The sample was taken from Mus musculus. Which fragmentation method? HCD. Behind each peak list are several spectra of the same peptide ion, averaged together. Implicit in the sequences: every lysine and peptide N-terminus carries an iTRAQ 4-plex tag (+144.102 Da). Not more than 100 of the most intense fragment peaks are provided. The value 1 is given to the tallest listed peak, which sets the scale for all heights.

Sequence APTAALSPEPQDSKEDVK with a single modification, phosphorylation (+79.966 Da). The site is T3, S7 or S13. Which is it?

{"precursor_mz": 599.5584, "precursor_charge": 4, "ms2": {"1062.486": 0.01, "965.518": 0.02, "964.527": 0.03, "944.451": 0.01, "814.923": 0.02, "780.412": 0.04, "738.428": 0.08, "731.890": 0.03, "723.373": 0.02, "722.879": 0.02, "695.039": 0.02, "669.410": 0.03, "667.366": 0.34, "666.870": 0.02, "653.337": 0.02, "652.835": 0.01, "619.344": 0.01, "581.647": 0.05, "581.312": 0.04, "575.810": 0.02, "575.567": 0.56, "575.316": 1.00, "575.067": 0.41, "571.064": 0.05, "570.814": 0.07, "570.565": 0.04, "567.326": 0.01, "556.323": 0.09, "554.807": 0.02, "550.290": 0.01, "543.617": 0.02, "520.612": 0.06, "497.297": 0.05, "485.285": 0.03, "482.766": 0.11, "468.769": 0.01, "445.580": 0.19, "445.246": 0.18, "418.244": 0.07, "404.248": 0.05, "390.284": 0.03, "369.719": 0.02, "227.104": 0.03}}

Take b4 at 485.285, b5 at 556.323 and b6 at 669.410: this evidence fits S7 and not T3. The evidence from y9+++ at 445.246, y11+++ at 520.612 and y9++ at 667.366 fits S7 and not S13. The site is S7, that is, APTAALS(ph)PEPQDSKEDVK.

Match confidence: almost certain, 99%
Fragment matches: y2 (390.284); y9+++ (445.246); y9+++ isotope (445.580); b4 (485.285); y6++ (497.297); y11+++ (520.612); y7++ (554.807); b5 (556.323); p-H3PO4++++ (575.067); p-H3PO4++++ isotope (575.316); p-H3PO4++++ 2nd isotope (575.567); p-H3PO4++++ 3rd isotope (575.810); y9++ (667.366); b6 (669.410); y10-H2O++ (722.879); y10-NH3++ (723.373); y10++ (731.890); b7-H3PO4 (738.428); y11++ (780.412); y12-H3PO4++ (814.923); b9-H3PO4 (964.527); b9-H3PO4 isotope (965.518)